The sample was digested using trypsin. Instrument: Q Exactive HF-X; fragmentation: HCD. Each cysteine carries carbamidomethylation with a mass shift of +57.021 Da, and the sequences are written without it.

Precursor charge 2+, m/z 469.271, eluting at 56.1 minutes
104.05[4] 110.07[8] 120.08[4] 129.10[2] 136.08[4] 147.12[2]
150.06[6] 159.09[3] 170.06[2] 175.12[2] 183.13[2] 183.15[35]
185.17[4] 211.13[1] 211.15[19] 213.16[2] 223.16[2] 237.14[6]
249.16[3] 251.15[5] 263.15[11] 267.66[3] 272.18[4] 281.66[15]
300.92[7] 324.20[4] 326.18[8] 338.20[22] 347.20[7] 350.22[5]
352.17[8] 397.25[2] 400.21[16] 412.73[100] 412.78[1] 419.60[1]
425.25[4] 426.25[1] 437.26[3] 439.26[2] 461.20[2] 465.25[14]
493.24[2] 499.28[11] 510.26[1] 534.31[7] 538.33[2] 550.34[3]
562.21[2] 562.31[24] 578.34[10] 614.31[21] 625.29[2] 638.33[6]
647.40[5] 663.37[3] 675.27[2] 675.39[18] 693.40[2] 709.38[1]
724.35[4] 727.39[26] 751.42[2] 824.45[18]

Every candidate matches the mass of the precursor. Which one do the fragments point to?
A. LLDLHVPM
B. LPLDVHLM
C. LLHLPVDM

Choice B, LPLDVHLM.

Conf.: secure, 99%
Labelled peaks:
104.05  imm M
110.07  imm H
150.06  y1
183.15  a2
211.15  b2
223.16  int(HL-CO)
237.14  int(VH)
251.15  int(HL)
263.15  y2
326.18  int(PLD)
338.20  b6^2
350.22  int(VHL)
352.17  int(DVH)
400.21  y3
412.73  y7^2
439.26  b4
465.25  int(LDVH)
499.28  y4
538.33  b5
562.31  int(PLDVH)
614.31  y5
647.40  a6
675.39  b6
709.38  y6-H2O
727.39  y6
824.45  y7